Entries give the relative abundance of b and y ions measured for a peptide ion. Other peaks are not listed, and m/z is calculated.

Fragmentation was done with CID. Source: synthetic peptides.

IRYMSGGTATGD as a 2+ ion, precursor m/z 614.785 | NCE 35
ion 191.0663: 7 <y2>
ion 270.1924: 11 <b2>
ion 292.1139: 27 <y3>
ion 354.6785: 2 <b6^2+>
ion 363.1510: 11 <y4>
ion 383.1892: 1 <b7^2+>
ion 433.2558: 6 <b3>
ion 464.1987: 6 <y5>
ion 469.2317: 12 <b9^2+>
ion 519.7555: 67 <b10^2+>
ion 521.2202: 8 <y6>
ion 548.2662: 23 <b11^2+>
ion 558.2429: 6 <y11^2+>
ion 564.2963: 42 <b4>
ion 578.2416: 20 <y7>
ion 651.3283: 24 <b5>
ion 665.2737: 26 <y8>
ion 708.3497: 12 <b6>
ion 765.3712: 12 <b7>
ion 796.3141: 4 <y9>
ion 866.4189: 34 <b8>
ion 937.4560: 100 <b9>
ion 959.3775: 20 <y10>
ion 1038.5037: 28 <b10>
ion 1095.5251: 1 <b11>
ion 1115.4786: 1 <y11>

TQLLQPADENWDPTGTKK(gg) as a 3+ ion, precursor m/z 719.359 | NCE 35
ion 230.1135: 13 <b2>
ion 261.1557: 1 <y1>
ion 343.1976: 14 <b3>
ion 373.2138: 14 <y6^2+>
ion 389.2507: 1 <y2>
ion 430.7272: 2 <y7^2+>
ion 456.2816: 11 <b4>
ion 490.2984: 3 <y3>
ion 523.7669: 4 <y8^2+>
ion 547.3198: 4 <y4>
ion 580.7884: 3 <y9^2+>
ion 584.3402: 19 <b5>
ion 645.3097: 4 <y10^2+>
ion 648.3675: 6 <y5>
ion 681.3930: 4 <b6>
ion 702.8231: 6 <y11^2+>
ion 738.3417: 2 <y12^2+>
ion 745.4203: 21 <y6>
ion 752.4301: 2 <b7>
ion 786.8681: 47 <y13^2+>
ion 850.8973: 23 <y14^2+>
ion 860.4472: 9 <y7>
ion 867.4570: 3 <b8>
ion 907.4394: 45 <y15^2+>
ion 948.4603: 2 <b17^2+>
ion 963.9814: 100 <y16^2+>
ion 996.4996: 2 <b9>
ion 1046.5265: 1 <y8>
ion 1110.5426: 3 <b10>
ion 1411.6488: 3 <b12>

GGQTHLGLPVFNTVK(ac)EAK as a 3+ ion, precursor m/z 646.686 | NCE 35
ion 218.1499: 5 <y2>
ion 243.1088: 2 <b3>
ion 259.1526: 2 <y4^2+>
ion 344.1565: 2 <b4>
ion 347.1925: 9 <y3>
ion 359.2107: 4 <y6^2+>
ion 382.7061: 8 <b8^2+>
ion 416.2322: 8 <y7^2+>
ion 431.2325: 23 <b9^2+>
ion 481.2154: 83 <b5>
ion 489.7664: 48 <y8^2+>
ion 517.2980: 51 <y4>
ion 539.3006: 3 <y9^2+>
ion 554.3009: 40 <b11^2+>
ion 587.8270: 100 <y10^2+>
ion 594.2994: 10 <b6>
ion 611.3224: 40 <b12^2+>
ion 616.3665: 37 <y5>
ion 651.3209: 2 <b7>
ion 661.8462: 18 <b13^2+>
ion 672.8797: 1 <y12^2+>
ion 711.3804: 42 <b14^2+>
ion 717.4141: 29 <y6>
ion 729.4218: 5 <y13^2+>
ion 764.4050: 87 <b8>
ion 796.4332: 37 <b15^2+>
ion 797.9512: 4 <y14^2+>
ion 831.4570: 71 <y7>
ion 848.4750: 12 <y15^2+>
ion 860.9545: 11 <b16^2+>
ion 861.4577: 17 <b9>
ion 896.4730: 80 <b17^2+>
ion 912.5043: 6 <y16^2+>
ion 960.5261: 63 <b10>
ion 978.5255: 32 <y8>
ion 1077.5939: 4 <y9>
ion 1107.5946: 10 <b11>
ion 1174.6466: 3 <y10>
ion 1221.6375: 3 <b12>

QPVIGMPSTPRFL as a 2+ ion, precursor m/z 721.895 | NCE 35
ion 325.1870: 2 <b3>
ion 409.2320: 4 <y7^2+>
ion 438.2711: 2 <b4>
ion 474.7522: 2 <y8^2+>
ion 495.2926: 2 <b5>
ion 532.3242: 31 <y4>
ion 559.8050: 8 <y10^2+>
ion 582.8134: 1 <b11^2+>
ion 609.3392: 25 <y11^2+>
ion 626.3331: 7 <b6>
ion 633.3719: 6 <y5>
ion 656.3475: 4 <b12^2+>
ion 657.8655: 4 <y12^2+>
ion 810.4178: 3 <b8>
ion 817.4567: 100 <y7>
ion 911.4655: 3 <b9>
ion 948.4971: 7 <y8>
ion 1005.5186: 23 <y9>
ion 1118.6027: 3 <y10>
ion 1217.6711: 2 <y11>

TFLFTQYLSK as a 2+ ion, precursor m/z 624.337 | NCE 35
ion 234.1448: 9 <y2>
ion 249.1234: 40 <b2>
ion 347.2289: 5 <y3>
ion 362.2074: 26 <b3>
ion 500.2791: 14 <y8^2+>
ion 509.2758: 12 <b4>
ion 510.2922: 15 <y4>
ion 573.8134: 6 <y9^2+>
ion 610.3235: 5 <b5>
ion 638.3508: 11 <y5>
ion 738.3821: 6 <b6>
ion 739.3985: 59 <y6>
ion 886.4669: 76 <y7>
ion 901.4454: 3 <b7>
ion 999.5510: 100 <y8>
ion 1014.5295: 13 <b8>
ion 1101.5615: 5 <b9>

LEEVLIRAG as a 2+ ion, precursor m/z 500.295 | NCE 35
ion 147.0764: 2 <y2>
ion 243.1339: 47 <b2>
ion 265.1765: 1 <y5^2+>
ion 303.1775: 55 <y3>
ion 372.1765: 26 <b3>
ion 379.2320: 4 <y7^2+>
ion 416.2616: 66 <y4>
ion 427.2607: 60 <b7^2+>
ion 443.7533: 11 <y8^2+>
ion 462.7793: 46 <b8^2+>
ion 471.2449: 36 <b4>
ion 529.3456: 75 <y5>
ion 584.3290: 33 <b5>
ion 628.4141: 37 <y6>
ion 697.4131: 31 <b6>
ion 757.4567: 100 <y7>
ion 853.5142: 31 <b7>
ion 886.4993: 4 <y8>

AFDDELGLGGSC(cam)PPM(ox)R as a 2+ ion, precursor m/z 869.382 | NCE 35
ion 334.1397: 1 <b3>
ion 419.2071: 3 <y3>
ion 449.1667: 4 <b4>
ion 516.2599: 100 <y4>
ion 578.2093: 5 <b5>
ion 580.7812: 1 <y11^2+>
ion 645.3025: 2 <y12^2+>
ion 676.2905: 32 <y5>
ion 691.2933: 21 <b6>
ion 702.8159: 3 <y13^2+>
ion 748.3148: 10 <b7>
ion 760.3294: 3 <y14^2+>
ion 763.3226: 16 <y6>
ion 820.3440: 44 <y7>
ion 833.8636: 8 <y15^2+>
ion 861.3989: 17 <b8>
ion 877.3655: 89 <y8>
ion 918.4203: 20 <b9>
ion 975.4418: 10 <b10>
ion 990.4495: 20 <y9>
ion 1047.4711: 62 <y10>
ion 1062.4739: 19 <b11>
ion 1160.5551: 19 <y11>
ion 1222.5045: 62 <b12>
ion 1289.5977: 3 <y12>
ion 1319.5573: 3 <b13>
ion 1563.6454: 5 <b15>

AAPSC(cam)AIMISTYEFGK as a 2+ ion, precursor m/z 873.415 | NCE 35
ion 671.3181: 2 <b7>
ion 744.3563: 3 <y6>
ion 802.3586: 100 <b8>
ion 831.3883: 5 <y7>
ion 915.4427: 3 <b9>
ion 944.4724: 3 <y8>
ion 1002.4747: 2 <b10>
ion 1075.5128: 7 <y9>
ion 1188.5969: 3 <y10>
ion 1259.6340: 2 <y11>
ion 1419.6647: 1 <y12>

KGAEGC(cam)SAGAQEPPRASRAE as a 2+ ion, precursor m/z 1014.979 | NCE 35
ion 386.2034: 2 <b4>
ion 462.2307: 2 <y4>
ion 509.2245: 2 <b11^2+>
ion 533.2678: 5 <y5>
ion 603.2555: 2 <b6>
ion 606.3100: 2 <y11^2+>
ion 634.8207: 1 <y12^2+>
ion 670.7986: 2 <b14^2+>
ion 689.3689: 2 <y6>
ion 690.2875: 3 <b7>
ion 713.8553: 3 <y14^2+>
ion 748.8492: 2 <b15^2+>
ion 761.3246: 5 <b8>
ion 818.3461: 2 <b9>
ion 822.3813: 63 <y16^2+>
ion 827.8837: 2 <b17^2+>
ion 883.4744: 100 <y8>
ion 886.9026: 2 <y17^2+>
ion 889.3832: 6 <b10>
ion 905.9343: 10 <b18^2+>
ion 922.4212: 7 <y18^2+>
ion 941.4528: 15 <b19^2+>
ion 950.9319: 59 <y19^2+>
ion 1017.4418: 2 <b11>
ion 1146.4844: 71 <b12>
ion 1211.6127: 1 <y11>
ion 1268.6342: 2 <y12>
ion 1339.6713: 2 <y13>
ion 1426.7034: 1 <y14>
ion 1496.6910: 4 <b15>

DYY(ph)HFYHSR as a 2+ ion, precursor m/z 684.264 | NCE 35
ion 262.1510: 10 <y2>
ion 279.0975: 3 <b2>
ion 399.2099: 27 <y3>
ion 423.7039: 13 <y6^2+>
ion 522.1272: 8 <b3>
ion 545.2188: 43 <y7^2+>
ion 562.2732: 46 <y4>
ion 597.2081: 1 <b8^2+>
ion 626.7504: 100 <y8^2+>
ion 659.1861: 21 <b4>
ion 709.3416: 46 <y5>
ion 806.2545: 26 <b5>
ion 846.4006: 49 <y6>
ion 969.3179: 23 <b6>
ion 1089.4302: 8 <y7>
ion 1106.3768: 18 <b7>
ion 1193.4088: 3 <b8>

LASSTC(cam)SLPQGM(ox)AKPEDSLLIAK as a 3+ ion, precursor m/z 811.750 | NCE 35
ion 272.1605: 3 <b3>
ion 331.2340: 2 <y3>
ion 359.1925: 2 <b4>
ion 444.3181: 3 <y4>
ion 460.2402: 4 <b5>
ion 493.2819: 5 <y9^2+>
ion 557.4021: 6 <y5>
ion 592.8479: 5 <y11^2+>
ion 620.2708: 4 <b6>
ion 644.4341: 16 <y6>
ion 666.3656: 5 <y12^2+>
ion 694.8763: 24 <y13^2+>
ion 707.3029: 6 <b7>
ion 724.8472: 2 <b14^2+>
ion 759.4611: 11 <y7>
ion 773.3736: 4 <b15^2+>
ion 820.3869: 7 <b8>
ion 863.9741: 41 <y16^2+>
ion 888.5037: 2 <y8>
ion 895.4084: 2 <b17^2+>
ion 907.4901: 74 <y17^2+>
ion 985.5565: 38 <y9>
ion 987.5054: 100 <y18^2+>
ion 995.4664: 2 <b19^2+>
ion 1038.0292: 55 <y19^2+>
ion 1045.4983: 3 <b10>
ion 1052.0084: 2 <b20^2+>
ion 1081.5452: 39 <y20^2+>
ion 1102.5198: 3 <b11>
ion 1108.5505: 3 <b21^2+>
ion 1113.6514: 3 <y10>
ion 1125.0613: 71 <y21^2+>
ion 1144.0691: 2 <b22^2+>
ion 1160.5798: 7 <y22^2+>
ion 1184.6885: 3 <y11>
ion 1249.5552: 1 <b12>
ion 1320.5923: 3 <b13>
ion 1388.7454: 2 <y13>

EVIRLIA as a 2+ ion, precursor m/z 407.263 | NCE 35
ion 203.1390: 12 <y2>
ion 229.1183: 12 <b2>
ion 249.6554: 12 <b4^2+>
ion 306.1974: 12 <b5^2+>
ion 316.2231: 12 <y3>
ion 342.2024: 12 <b3>
ion 362.7394: 100 <b6^2+>
ion 472.3242: 24 <y4>
ion 585.4083: 29 <y5>
ion 611.3875: 6 <b5>
ion 684.4767: 35 <y6>
ion 724.4716: 12 <b6>

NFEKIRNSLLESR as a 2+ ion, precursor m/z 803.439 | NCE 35
ion 262.1510: 46 <y2>
ion 391.1612: 11 <b3>
ion 394.7243: 2 <b6^2+>
ion 487.7725: 3 <y8^2+>
ion 504.2776: 5 <y4>
ion 519.2562: 2 <b4>
ion 544.3146: 5 <y9^2+>
ion 551.8038: 2 <b9^2+>
ion 608.3621: 66 <y10^2+>
ion 617.3617: 8 <y5>
ion 632.3402: 7 <b5>
ion 672.8834: 8 <y11^2+>
ion 704.3937: 13 <y6>
ion 716.3832: 2 <b12^2+>
ion 746.4175: 12 <y12^2+>
ion 788.4413: 26 <b6>
ion 818.4366: 27 <y7>
ion 902.4843: 6 <b7>
ion 974.5378: 3 <y8>
ion 989.5163: 4 <b8>
ion 1087.6218: 2 <y9>
ion 1102.6003: 9 <b9>
ion 1215.6844: 14 <b10>
ion 1344.7271: 100 <b11>
ion 1431.7590: 11 <b12>

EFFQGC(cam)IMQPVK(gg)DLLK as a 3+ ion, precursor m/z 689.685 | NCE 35
ion 260.1969: 3 <y2>
ion 277.1183: 6 <b2>
ion 365.7265: 2 <y5^2+>
ion 373.2809: 5 <y3>
ion 415.2607: 4 <y6^2+>
ion 424.1867: 5 <b3>
ion 463.7871: 83 <y7^2+>
ion 488.3079: 5 <y4>
ion 527.8164: 23 <y8^2+>
ion 552.2453: 3 <b4>
ion 593.3367: 24 <y9^2+>
ion 609.2667: 5 <b5>
ion 649.8787: 30 <y10^2+>
ion 730.4457: 25 <y5>
ion 758.4047: 100 <y12^2+>
ion 769.2974: 4 <b6>
ion 790.3734: 2 <b12^2+>
ion 822.4340: 44 <y13^2+>
ion 829.5142: 3 <y6>
ion 847.8869: 6 <b13^2+>
ion 882.3815: 5 <b7>
ion 895.9682: 54 <y14^2+>
ion 926.5670: 28 <y7>
ion 960.9709: 2 <b15^2+>
ion 969.5024: 4 <y15^2+>
ion 1013.4219: 2 <b8>
ion 1054.6255: 3 <y8>
ion 1141.4805: 2 <b9>
ion 1185.6660: 2 <y9>